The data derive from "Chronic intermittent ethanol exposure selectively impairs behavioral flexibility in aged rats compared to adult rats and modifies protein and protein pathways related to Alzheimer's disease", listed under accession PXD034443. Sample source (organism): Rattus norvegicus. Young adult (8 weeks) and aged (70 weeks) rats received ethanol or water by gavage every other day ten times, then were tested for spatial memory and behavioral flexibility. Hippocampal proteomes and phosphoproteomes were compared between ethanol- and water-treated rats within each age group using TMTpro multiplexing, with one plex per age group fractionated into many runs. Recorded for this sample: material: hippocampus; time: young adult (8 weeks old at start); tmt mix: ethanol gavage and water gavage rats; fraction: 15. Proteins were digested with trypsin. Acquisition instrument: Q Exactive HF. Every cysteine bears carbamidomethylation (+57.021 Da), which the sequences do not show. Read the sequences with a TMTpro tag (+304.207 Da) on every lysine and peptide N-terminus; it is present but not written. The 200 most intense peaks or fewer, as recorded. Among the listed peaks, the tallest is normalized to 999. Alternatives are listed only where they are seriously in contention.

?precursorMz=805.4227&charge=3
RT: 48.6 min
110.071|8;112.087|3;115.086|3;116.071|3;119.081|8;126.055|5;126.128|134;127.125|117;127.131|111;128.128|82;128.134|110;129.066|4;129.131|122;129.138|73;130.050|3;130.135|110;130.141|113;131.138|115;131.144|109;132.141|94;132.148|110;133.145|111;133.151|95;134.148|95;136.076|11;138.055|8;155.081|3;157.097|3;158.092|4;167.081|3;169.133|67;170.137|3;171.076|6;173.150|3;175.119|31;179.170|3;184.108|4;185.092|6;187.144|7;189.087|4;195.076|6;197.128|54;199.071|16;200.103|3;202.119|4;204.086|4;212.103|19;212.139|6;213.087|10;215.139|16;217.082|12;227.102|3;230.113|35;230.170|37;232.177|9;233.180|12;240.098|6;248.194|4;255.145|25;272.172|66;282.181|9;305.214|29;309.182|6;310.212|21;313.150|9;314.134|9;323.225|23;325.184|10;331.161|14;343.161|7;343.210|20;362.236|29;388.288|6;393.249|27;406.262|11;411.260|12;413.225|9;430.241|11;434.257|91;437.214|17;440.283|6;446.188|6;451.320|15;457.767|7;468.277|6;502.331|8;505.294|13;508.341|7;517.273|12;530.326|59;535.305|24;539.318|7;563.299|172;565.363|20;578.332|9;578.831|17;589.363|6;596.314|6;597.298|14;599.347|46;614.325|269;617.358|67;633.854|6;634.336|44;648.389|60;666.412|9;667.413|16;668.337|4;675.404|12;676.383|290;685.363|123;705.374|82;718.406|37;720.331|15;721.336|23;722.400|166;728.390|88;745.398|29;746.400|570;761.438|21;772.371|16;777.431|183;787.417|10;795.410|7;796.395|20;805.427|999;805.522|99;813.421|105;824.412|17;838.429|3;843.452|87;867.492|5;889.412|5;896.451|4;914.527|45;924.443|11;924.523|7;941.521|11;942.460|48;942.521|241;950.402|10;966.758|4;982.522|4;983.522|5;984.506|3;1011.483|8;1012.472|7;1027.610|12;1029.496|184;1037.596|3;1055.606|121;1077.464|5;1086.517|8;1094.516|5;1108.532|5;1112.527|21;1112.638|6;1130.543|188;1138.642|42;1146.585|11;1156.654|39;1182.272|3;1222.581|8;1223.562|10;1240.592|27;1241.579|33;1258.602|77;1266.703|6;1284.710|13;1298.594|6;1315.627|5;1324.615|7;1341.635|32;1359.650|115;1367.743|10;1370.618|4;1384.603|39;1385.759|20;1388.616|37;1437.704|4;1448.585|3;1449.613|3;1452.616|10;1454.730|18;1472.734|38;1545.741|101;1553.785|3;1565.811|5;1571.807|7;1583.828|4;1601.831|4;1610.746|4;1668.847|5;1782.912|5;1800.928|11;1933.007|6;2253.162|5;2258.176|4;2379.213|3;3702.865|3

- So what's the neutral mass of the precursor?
  Evaluating 3 × (m/z − 1.00728) gives 2413.246 Da.

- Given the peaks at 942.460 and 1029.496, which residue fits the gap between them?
  Spacing 87.036 -> serine (S), residue mass 87.032.

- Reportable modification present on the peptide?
  No, none to report.

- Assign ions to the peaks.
  746.400: b_5; 614.325: y_6; 942.521: b_7; 1130.543: y_11; 1029.496: y_10; 126.128: reporter; 685.363: y_7; 129.131: reporter; 1055.606: b_8; 127.125: reporter; 1359.650: y_13; 131.138: reporter; 130.141: reporter; 127.131: reporter; 133.145: reporter; 130.135: reporter; 128.134: reporter; 132.148: reporter; 131.144: reporter; 813.421: y_8; 134.148: reporter; 133.151: reporter; 132.141: reporter; 728.390: b_5-H2O; 843.452: b_6; 128.128: reporter; 1258.602: y_12; 129.138: reporter; 169.133: internal PV-CO; 617.358: b_4; 272.172: y_2; 530.326: b_3; 197.128: internal PV; 942.460: y_9; 599.347: b_4-H2O; 914.527: a_7; 1138.642: b_9-H2O; 1156.654: b_9; 1472.734: y_14; 718.406: a_5; 230.113: internal TQ; 1241.579: y_12-NH3; 1341.635: y_13-H2O; 175.119: y_1; 362.236: b_1; 305.214: tag ion; 1240.592: y_12-H2O; 255.145: y_2-NH3; 1112.527: y_11-H2O; 310.212: internal PVL; 796.395: y_8-NH3; 343.210: y_3; 1385.759: b_11; 212.103: internal TQ-H2O; 1454.730: y_14-H2O; 215.139: internal LT; 199.071: internal SE-H2O; 597.298: y_6-NH3; 331.161: internal TQT; 1284.710: b_10; 1027.610: a_8; 517.273: y_5; 411.260: internal PVLT; 217.082: internal SE; 430.241: y_4; 1800.928: b_15; 1367.743: b_11-H2O; 314.134: internal SEP; 313.150: internal TQT-H2O; 502.331: a_3; 1011.483: y_10-H2O; 1571.807: y_15; 1012.472: y_10-NH3; 795.410: y_8-H2O; 187.144: internal LT-CO; 343.161: internal APSS; 539.318: internal PVLTQ; 589.363: a_4; 596.314: y_6-H2O; 171.076: internal TS-H2O; 185.092: internal PS; 1266.703: b_10-H2O; 446.188: internal QTSE; 1668.847: y_16; 1782.912: b_15-H2O; 668.337: y_7-NH3; 158.092: y_1-NH3; 202.119: internal TQ-CO; 1601.831: b_13; 189.087: internal TS; 1583.828: b_13-H2O; 200.103: internal QA; 1553.785: y_15-H2O; 112.087: Imm-R-NH3; 227.102: internal EP; 1037.596: b_8-H2O; 170.137: internal PV-CO iso1; 157.097: internal PS-CO; 167.081: internal PS-H2O

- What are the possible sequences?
  GPASEPVLTQTSEQAPSSAPR 0.99

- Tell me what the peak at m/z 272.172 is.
  The signal at m/z 272.172 is annotated y_2: the last 2 residues (PR), charge 1+.